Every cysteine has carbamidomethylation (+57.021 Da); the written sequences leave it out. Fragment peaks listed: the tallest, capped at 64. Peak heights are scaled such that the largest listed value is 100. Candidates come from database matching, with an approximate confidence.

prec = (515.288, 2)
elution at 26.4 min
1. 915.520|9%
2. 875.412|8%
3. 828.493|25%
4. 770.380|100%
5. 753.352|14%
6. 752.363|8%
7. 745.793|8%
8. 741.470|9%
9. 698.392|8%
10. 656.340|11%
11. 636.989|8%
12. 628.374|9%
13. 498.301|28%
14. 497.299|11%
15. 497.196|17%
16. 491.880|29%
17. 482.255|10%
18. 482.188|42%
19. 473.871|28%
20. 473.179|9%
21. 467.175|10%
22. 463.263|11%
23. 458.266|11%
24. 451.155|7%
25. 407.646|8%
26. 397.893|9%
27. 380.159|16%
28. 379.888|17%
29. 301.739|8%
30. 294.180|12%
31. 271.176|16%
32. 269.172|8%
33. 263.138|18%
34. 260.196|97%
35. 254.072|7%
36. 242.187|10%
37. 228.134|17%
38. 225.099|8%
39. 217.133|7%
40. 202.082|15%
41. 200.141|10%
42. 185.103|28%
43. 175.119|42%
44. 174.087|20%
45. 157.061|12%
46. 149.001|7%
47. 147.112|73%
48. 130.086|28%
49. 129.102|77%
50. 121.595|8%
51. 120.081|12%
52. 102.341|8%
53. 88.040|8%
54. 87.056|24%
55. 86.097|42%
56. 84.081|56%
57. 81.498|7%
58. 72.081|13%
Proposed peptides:
1) NSSIRPDLK (0.99)
Bond coverage: 5 of 8
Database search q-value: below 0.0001
Measured neutral mass: 1028.561 Da
Peak identities:
1. 915.520|9% = y8+
2. 875.412|8% = ?
3. 828.493|25% = y7+
4. 770.380|100% = b7+
5. 753.352|14% = b7-NH3+
6. 752.363|8% = b7-H2O+
7. 745.793|8% = ?
8. 741.470|9% = ?
9. 698.392|8% = ?
10. 656.340|11% = ?
11. 636.989|8% = ?
12. 628.374|9% = y5+
13. 498.301|28% = ?
14. 497.299|11% = ?
15. 497.196|17% = ?
16. 491.880|29% = ?
17. 482.255|10% = ?
18. 482.188|42% = ?
19. 473.871|28% = ?
20. 473.179|9% = ?
21. 467.175|10% = ?
22. 463.263|11% = ?
23. 458.266|11% = y8++
24. 451.155|7% = ?
25. 407.646|8% = ?
26. 397.893|9% = ?
27. 380.159|16% = ?
28. 379.888|17% = ?
29. 301.739|8% = ?
30. 294.180|12% = ?
31. 271.176|16% = ?
32. 269.172|8% = ?
33. 263.138|18% = ?
34. 260.196|97% = y2+
35. 254.072|7% = ?
36. 242.187|10% = y2-H2O+
37. 228.134|17% = ?
38. 225.099|8% = ?
39. 217.133|7% = ?
40. 202.082|15% = b2+
41. 200.141|10% = ?
42. 185.103|28% = ?
43. 175.119|42% = ?
44. 174.087|20% = a2+
45. 157.061|12% = ?
46. 149.001|7% = ?
47. 147.112|73% = y1+
48. 130.086|28% = y1-NH3+
49. 129.102|77% = y1-H2O+
50. 121.595|8% = ?
51. 120.081|12% = ?
52. 102.341|8% = ?
53. 88.040|8% = imm(D)
54. 87.056|24% = a1+
55. 86.097|42% = imm(L/I)
56. 84.081|56% = imm(K-NH3)
57. 81.498|7% = ?
58. 72.081|13% = ?

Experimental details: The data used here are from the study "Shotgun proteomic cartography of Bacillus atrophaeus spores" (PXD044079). Sample organism: Bacillus atrophaeus ATCC 9372. Recorded for this sample: strain: ATCC 9372; material: spores; extract: SDS-PAGE single band, trypsin digest. For digestion, trypsin was used. Mass spectrometer used: Q Exactive HF.